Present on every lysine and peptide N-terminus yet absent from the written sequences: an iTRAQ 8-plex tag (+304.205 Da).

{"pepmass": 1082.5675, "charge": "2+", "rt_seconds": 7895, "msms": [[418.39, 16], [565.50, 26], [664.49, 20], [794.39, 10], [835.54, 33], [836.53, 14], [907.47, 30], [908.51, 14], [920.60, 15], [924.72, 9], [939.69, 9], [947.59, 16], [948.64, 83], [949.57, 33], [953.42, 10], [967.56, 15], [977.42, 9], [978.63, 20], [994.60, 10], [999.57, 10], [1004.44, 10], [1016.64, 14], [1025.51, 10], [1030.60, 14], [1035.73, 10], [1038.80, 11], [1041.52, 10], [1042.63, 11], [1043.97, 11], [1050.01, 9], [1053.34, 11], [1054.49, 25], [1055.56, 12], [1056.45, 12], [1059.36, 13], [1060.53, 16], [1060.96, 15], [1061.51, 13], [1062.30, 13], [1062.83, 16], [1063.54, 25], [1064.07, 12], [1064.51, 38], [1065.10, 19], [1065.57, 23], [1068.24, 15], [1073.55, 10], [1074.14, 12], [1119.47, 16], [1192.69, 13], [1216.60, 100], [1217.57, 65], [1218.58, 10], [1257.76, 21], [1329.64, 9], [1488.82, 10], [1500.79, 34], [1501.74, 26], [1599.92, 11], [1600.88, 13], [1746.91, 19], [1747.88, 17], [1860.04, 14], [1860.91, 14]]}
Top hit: LFVGNLPPDITEEEMR
Posterior probability: 99%
Monoisotopic mass: 2163.1189 Da | Precursor mass error: +0.7 ppm | Bonds covered: 9 of 15 | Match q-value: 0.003 | Source protein: Non-POU domain-containing octamer-binding protein (Nono, Q5FVM4) | Position in protein: 81-96 | Species: Rattus norvegicus | Precursor neutral mass: 2163.120 Da | Residues whose order the peaks leave open: G4-N5, P8-D9, T11-E12, E13-R16
What each peak is: y10+ 1216.60, b6+ 948.64, y10+ 13C 1217.57, y13+ 1500.79, b6+ 13C 949.57, b5+ 835.54, y7+ 907.47, y13+ 13C 1501.74, b2+ 565.50, b9+ 1257.76, b3+ 664.49, y15+ 1746.91, y15+ 13C 1747.88, y9+ 1119.47, b1+ 418.39, a6+ 920.60, y7+ 13C 908.51, b5+ 13C 836.53, b12+ 1600.88, y14+ 1599.92, y6+ 794.39, y8-H2O+ 1004.44, precursor-H2O++ 1073.55, y11+ 1329.64

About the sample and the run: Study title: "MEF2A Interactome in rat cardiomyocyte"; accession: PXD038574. The sample was obtained from Rattus norvegicus. Sample details: strain: Sprague Dawley; material: primary neonatal cardiomyocytes; treatment: anti-Flag immunoprecipitation; medium: DMEM/F12 with 10% fetal bovine serum; mixed conditions: 3 Flag-MEF2A transfected and 3 non-transfected control IPs. The proteins were cleaved with trypsin. Tandem mass spectra were obtained on Orbitrap Fusion by means of CID fragmentation. Low-resolution MS/MS; allow 0.5 m/z on fragment masses.